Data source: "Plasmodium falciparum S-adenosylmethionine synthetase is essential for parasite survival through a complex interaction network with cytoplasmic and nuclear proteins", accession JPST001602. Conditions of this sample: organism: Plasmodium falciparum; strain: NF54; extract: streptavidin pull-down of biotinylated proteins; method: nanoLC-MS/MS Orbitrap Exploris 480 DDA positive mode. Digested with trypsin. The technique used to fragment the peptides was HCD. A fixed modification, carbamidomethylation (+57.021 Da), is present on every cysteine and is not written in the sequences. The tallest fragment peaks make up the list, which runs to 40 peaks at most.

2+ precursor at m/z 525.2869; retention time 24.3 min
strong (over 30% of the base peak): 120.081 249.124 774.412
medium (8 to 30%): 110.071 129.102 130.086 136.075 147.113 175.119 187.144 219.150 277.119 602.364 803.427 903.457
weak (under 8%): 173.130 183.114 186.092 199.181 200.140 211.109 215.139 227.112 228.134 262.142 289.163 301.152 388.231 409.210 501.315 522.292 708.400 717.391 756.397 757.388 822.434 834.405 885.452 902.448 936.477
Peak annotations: 120.081 is F immonium; 903.457 is b8+; 129.102 is y1-H2O+; 147.113 is y1+; 130.086 is y1-NH3+; 228.134 is b2+; 822.434 is y7+; 409.210 is y3+; 936.477 is y8+; 262.142 is y2+; 885.452 is b8-H2O+; 522.292 is y4+; 211.109 is b2-NH3+; 708.400 is y6+; 200.140 is a2+; 301.152 is internal NSV
Suggested sequence: INNSVIFDK (99%)
Modified residues: none
Formula: C47H76N12O15
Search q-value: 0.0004
Measured neutral mass: 1048.559 Da
Order not fixed by the main ion series: S4-V5
Another precursor seems to contribute: FEGDTLVNR/2 at m/z 525.77, with 175.119 is y1+; 277.119 is b2+; 289.163 is y2+; 388.231 is y3+; 501.315 is y4+; 602.364 is y5+; 717.391 is y6+; 774.412 is y7+